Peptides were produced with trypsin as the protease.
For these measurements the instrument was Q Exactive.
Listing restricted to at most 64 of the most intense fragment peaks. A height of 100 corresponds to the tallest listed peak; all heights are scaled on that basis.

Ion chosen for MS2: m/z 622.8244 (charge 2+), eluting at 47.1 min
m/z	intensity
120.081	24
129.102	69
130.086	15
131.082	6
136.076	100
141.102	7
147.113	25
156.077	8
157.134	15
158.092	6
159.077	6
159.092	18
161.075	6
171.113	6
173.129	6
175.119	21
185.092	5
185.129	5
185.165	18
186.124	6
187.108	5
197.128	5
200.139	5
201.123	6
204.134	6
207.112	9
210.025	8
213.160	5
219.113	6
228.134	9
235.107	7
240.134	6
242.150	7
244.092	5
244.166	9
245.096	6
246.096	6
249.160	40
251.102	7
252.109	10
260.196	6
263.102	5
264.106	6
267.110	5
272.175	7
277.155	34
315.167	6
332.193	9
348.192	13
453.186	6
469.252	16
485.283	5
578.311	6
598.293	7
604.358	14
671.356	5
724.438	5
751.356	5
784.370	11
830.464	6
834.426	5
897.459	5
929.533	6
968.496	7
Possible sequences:
- IYAIWEHNAK (0.99)
Modifications: none | Chemical formula: C59H85N15O15 | Theoretical neutral mass: 1243.6350 Da | Precursor error: -0.6 ppm | Backbone bonds with an ion: 7 of 9 | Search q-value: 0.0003 | Order not shown by the fragments: I1-Y2, N8-A9
Assignments:
y1 147.113
y3 332.193
y4 469.252
y5 598.293
y6 784.370
y7 897.459
y8 968.496
b2 277.155
b3 348.192
y1-18 129.102
y1-17 130.086
y2-18 200.139
y2-17 201.123
y3-17 315.167
a2 249.160
int. AI-28 157.134
int. AI 185.129
int. YA-28 207.112
int. YA 235.107
int. HN 252.109
int. EH 267.110
int. WEH 453.186
immonium Y 136.076
immonium W 159.092